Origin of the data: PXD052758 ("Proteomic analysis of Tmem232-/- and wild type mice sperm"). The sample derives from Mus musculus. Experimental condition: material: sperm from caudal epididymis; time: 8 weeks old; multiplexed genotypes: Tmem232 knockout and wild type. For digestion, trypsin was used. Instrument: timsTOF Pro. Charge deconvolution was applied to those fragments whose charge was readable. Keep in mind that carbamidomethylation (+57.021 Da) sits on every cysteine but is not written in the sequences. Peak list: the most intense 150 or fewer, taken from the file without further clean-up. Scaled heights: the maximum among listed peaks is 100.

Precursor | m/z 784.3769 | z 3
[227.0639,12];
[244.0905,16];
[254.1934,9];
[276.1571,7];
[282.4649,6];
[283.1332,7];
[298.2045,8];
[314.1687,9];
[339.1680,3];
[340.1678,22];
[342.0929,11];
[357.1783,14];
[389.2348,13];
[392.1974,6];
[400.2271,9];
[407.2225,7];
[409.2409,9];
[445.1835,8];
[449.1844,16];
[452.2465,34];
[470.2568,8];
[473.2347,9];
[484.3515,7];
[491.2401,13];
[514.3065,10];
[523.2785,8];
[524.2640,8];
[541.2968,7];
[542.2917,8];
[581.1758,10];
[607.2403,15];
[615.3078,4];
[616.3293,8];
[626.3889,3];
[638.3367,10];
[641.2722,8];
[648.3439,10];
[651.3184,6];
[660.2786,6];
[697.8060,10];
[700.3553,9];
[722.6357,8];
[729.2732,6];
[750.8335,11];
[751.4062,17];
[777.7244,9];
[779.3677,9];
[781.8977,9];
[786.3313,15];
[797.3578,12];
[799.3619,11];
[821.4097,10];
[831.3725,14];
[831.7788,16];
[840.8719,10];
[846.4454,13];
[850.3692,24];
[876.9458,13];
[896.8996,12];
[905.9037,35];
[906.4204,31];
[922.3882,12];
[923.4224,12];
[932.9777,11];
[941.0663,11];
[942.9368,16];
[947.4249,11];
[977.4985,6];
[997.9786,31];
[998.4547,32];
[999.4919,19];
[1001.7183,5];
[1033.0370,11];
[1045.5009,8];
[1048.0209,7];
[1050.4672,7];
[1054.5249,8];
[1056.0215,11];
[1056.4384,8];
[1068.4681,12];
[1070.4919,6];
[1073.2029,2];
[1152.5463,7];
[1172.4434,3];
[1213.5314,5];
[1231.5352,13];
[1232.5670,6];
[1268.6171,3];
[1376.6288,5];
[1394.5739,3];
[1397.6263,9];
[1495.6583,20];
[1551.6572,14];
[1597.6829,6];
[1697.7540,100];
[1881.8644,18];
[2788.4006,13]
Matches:
1. ENLLALTTTYYN[Ammonia-loss]EGHCVLEK [leaning]
Neutral mass: 2350.109 Da
Fragment matches: 227.0639 (b2-NH3), 244.0905 (b2), 276.1571 (y2), 339.1680 (b3-H2O), 357.1783 (b3), 389.2348 (y3), 452.2465 (b4-H2O), 470.2568 (b4), 523.2785 (b5-H2O), 524.2640 (b5-NH3), 541.2968 (b5), 648.3439 (y5), 697.8060 (y11 2+), 840.8719 (y14-NH3 2+), 896.8996 (y15-H2O 2+), 905.9037 (y15 2+), 923.4224 (b16-H2O 2+), 997.9786 (y17 2+), 1045.5009 (y18-H2O 2+), 1050.4672 (y9-H2O), 1054.5249 (y18 2+), 1068.4681 (y9), 1213.5314 (y10-H2O), 1231.5352 (y10), 1495.6583 (y12), 1697.7540 (y14), 1881.8644 (y16)